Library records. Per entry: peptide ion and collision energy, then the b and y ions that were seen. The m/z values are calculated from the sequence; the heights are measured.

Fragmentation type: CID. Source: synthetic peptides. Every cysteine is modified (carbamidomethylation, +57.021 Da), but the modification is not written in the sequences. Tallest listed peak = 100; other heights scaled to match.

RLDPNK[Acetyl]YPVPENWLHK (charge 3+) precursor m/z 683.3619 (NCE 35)
284.172 Th, 2.0 (y2+)
383.714 Th, 38.0 (b6++)
385.219 Th, 14.0 (b3+)
397.256 Th, 1.0 (y3+)
462.240 Th, 42.0 (y7++)
465.246 Th, 36.0 (b7++)
482.272 Th, 2.0 (b4+)
513.772 Th, 32.0 (b8++)
560.301 Th, 25.0 (y9++)
563.306 Th, 29.0 (b9++)
583.335 Th, 8.0 (y4+)
596.315 Th, 4.0 (b5+)
611.833 Th, 2.0 (b10++)
641.833 Th, 5.0 (y10++)
676.354 Th, 1.0 (b11++)
697.378 Th, 1.0 (y5+)
766.421 Th, 44.0 (b6+)
826.421 Th, 4.0 (y6+)
832.433 Th, 16.0 (y13++)
882.957 Th, 3.0 (b14++)
923.473 Th, 100.0 (y7+)
929.484 Th, 49.0 (b7+)
951.487 Th, 6.0 (b15++)
1022.542 Th, 4.0 (y8+)
1119.595 Th, 40.0 (y9+)
1125.605 Th, 15.0 (b9+)
1282.658 Th, 2.0 (y10+)

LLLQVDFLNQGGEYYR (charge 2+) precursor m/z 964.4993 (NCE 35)
338.182 Th, 8.0 (y2+)
340.259 Th, 2.0 (b3+)
468.318 Th, 6.0 (b4+)
501.246 Th, 25.0 (y3+)
550.262 Th, 4.0 (y9++)
567.386 Th, 13.0 (b5+)
623.796 Th, 1.0 (y10++)
630.288 Th, 11.0 (y4+)
681.310 Th, 2.0 (y11++)
682.413 Th, 14.0 (b6+)
687.310 Th, 26.0 (y5+)
730.844 Th, 3.0 (y12++)
744.331 Th, 74.0 (y6+)
794.873 Th, 20.0 (y13++)
829.482 Th, 28.0 (b7+)
851.415 Th, 41.0 (y14++)
872.390 Th, 35.0 (y7+)
907.957 Th, 7.0 (y15++)
942.566 Th, 60.0 (b8+)
986.433 Th, 100.0 (y8+)
1056.609 Th, 15.0 (b9+)
1099.517 Th, 42.0 (y9+)
1184.667 Th, 37.0 (b10+)
1241.689 Th, 12.0 (b11+)
1246.585 Th, 45.0 (y10+)
1298.710 Th, 6.0 (b12+)
1361.612 Th, 98.0 (y11+)
1427.753 Th, 18.0 (b13+)
1460.680 Th, 40.0 (y12+)
1588.739 Th, 11.0 (y13+)
1590.816 Th, 11.0 (b14+)
1701.823 Th, 4.0 (y14+)
1753.880 Th, 12.0 (b15+)

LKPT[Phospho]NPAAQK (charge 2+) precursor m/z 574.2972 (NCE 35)
242.186 Th, 37.0 (b2+)
257.653 Th, 2.0 (y5++)
275.171 Th, 3.0 (y2+)
317.652 Th, 2.0 (b5++)
339.239 Th, 1.0 (b3+)
346.208 Th, 3.0 (y3+)
405.181 Th, 13.0 (y7++)
417.246 Th, 2.0 (y4+)
437.215 Th, 1.0 (b8++)
453.708 Th, 40.0 (y8++)
501.244 Th, 3.0 (b9++)
514.298 Th, 24.0 (y5+)
517.755 Th, 17.0 (y9++)
520.253 Th, 5.0 (b4+)
628.341 Th, 16.0 (y6+)
634.296 Th, 11.0 (b5+)
731.349 Th, 13.0 (b6+)
802.386 Th, 3.0 (b7+)
809.355 Th, 27.0 (y7+)
873.423 Th, 5.0 (b8+)
906.408 Th, 100.0 (y8+)
1001.482 Th, 5.0 (b9+)

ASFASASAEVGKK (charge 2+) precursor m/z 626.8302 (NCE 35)
275.208 Th, 2.0 (y2+)
306.145 Th, 14.0 (b3+)
316.192 Th, 2.0 (y6++)
332.229 Th, 12.0 (y3+)
359.708 Th, 1.0 (y7++)
377.182 Th, 10.0 (b4+)
395.227 Th, 1.0 (y8++)
431.298 Th, 22.0 (y4+)
438.743 Th, 7.0 (y9++)
464.214 Th, 5.0 (b5+)
474.261 Th, 24.0 (y10++)
535.251 Th, 6.0 (b6+)
547.796 Th, 76.0 (y11++)
553.777 Th, 2.0 (b12++)
560.340 Th, 11.0 (y5+)
591.312 Th, 27.0 (y12++)
631.377 Th, 5.0 (y6+)
693.320 Th, 1.0 (b8+)
718.409 Th, 62.0 (y7+)
789.446 Th, 51.0 (y8+)
822.363 Th, 6.0 (b9+)
876.479 Th, 100.0 (y9+)
921.431 Th, 5.0 (b10+)
947.516 Th, 36.0 (y10+)
978.453 Th, 2.0 (b11+)
1094.584 Th, 7.0 (y11+)
1106.548 Th, 5.0 (b12+)

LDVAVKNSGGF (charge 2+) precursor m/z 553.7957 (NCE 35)
166.086 Th, 8.0 (y1+)
223.108 Th, 7.0 (y2+)
229.118 Th, 14.0 (b2+)
280.129 Th, 3.0 (y3+)
313.697 Th, 1.0 (b6++)
328.187 Th, 28.0 (b3+)
354.687 Th, 1.0 (y7++)
367.161 Th, 3.0 (y4+)
370.719 Th, 8.0 (b7++)
399.224 Th, 30.0 (b4+)
439.740 Th, 40.0 (y9++)
471.256 Th, 15.0 (b10++)
481.204 Th, 10.0 (y5+)
497.254 Th, 3.0 (y10++)
498.292 Th, 63.0 (b5+)
609.299 Th, 100.0 (y6+)
626.387 Th, 6.0 (b6+)
708.367 Th, 87.0 (y7+)
740.430 Th, 6.0 (b7+)
779.405 Th, 93.0 (y8+)
827.462 Th, 9.0 (b8+)
878.473 Th, 43.0 (y9+)
884.484 Th, 13.0 (b9+)
941.505 Th, 20.0 (b10+)
993.500 Th, 4.0 (y10+)

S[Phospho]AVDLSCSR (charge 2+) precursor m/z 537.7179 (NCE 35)
175.119 Th, 7.0 (y1+)
239.043 Th, 3.0 (b2+)
262.151 Th, 9.0 (y2+)
311.652 Th, 2.0 (y5++)
338.111 Th, 63.0 (b3+)
369.166 Th, 3.0 (y6++)
418.700 Th, 10.0 (y7++)
422.182 Th, 23.0 (y3+)
453.138 Th, 20.0 (b4+)
454.219 Th, 3.0 (y8++)
509.214 Th, 82.0 (y4+)
566.222 Th, 26.0 (b5+)
622.298 Th, 22.0 (y5+)
653.254 Th, 4.0 (b6+)
737.325 Th, 100.0 (y6+)
813.285 Th, 3.0 (b7+)
836.393 Th, 11.0 (y7+)
900.317 Th, 4.0 (b8+)

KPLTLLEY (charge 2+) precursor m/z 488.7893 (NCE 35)
182.081 Th, 40.0 (y1+)
226.155 Th, 4.0 (b2+)
311.124 Th, 9.0 (y2+)
333.731 Th, 1.0 (b6++)
339.239 Th, 5.0 (b3+)
398.252 Th, 11.0 (b7++)
424.208 Th, 4.0 (y3+)
440.287 Th, 9.0 (b4+)
537.292 Th, 5.0 (y4+)
553.371 Th, 10.0 (b5+)
638.340 Th, 3.0 (y5+)
666.455 Th, 38.0 (b6+)
751.424 Th, 2.0 (y6+)
795.497 Th, 100.0 (b7+)

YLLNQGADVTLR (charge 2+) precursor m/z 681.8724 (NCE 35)
277.155 Th, 29.0 (b2+)
288.203 Th, 5.0 (y2+)
389.251 Th, 31.0 (y3+)
390.239 Th, 14.0 (b3+)
430.235 Th, 6.0 (y8++)
487.257 Th, 11.0 (y9++)
488.319 Th, 19.0 (y4+)
504.282 Th, 11.0 (b4+)
543.799 Th, 57.0 (y10++)
600.341 Th, 9.0 (y11++)
603.346 Th, 27.0 (y5+)
632.340 Th, 27.0 (b5+)
674.383 Th, 14.0 (y6+)
731.405 Th, 100.0 (y7+)
760.399 Th, 3.0 (b7+)
859.463 Th, 40.0 (y8+)
875.426 Th, 7.0 (b8+)
973.506 Th, 69.0 (y9+)
974.494 Th, 35.0 (b9+)
1075.542 Th, 3.0 (b10+)
1086.590 Th, 42.0 (y10+)
1188.626 Th, 2.0 (b11+)

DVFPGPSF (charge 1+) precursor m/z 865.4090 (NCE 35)
350.171 Th, 7.0 (y3+)
407.193 Th, 2.0 (y4+)
504.245 Th, 100.0 (y5+)
651.314 Th, 17.0 (y6+)
700.330 Th, 2.0 (b7+)

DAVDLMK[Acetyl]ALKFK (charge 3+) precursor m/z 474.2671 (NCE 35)
187.071 Th, 9.0 (b2+)
268.184 Th, 3.0 (y4++)
286.140 Th, 3.0 (b3+)
388.755 Th, 1.0 (y6++)
454.275 Th, 5.0 (y7++)
510.817 Th, 4.0 (y8++)
568.331 Th, 55.0 (y9++)
617.865 Th, 100.0 (y10++)
653.384 Th, 1.0 (y11++)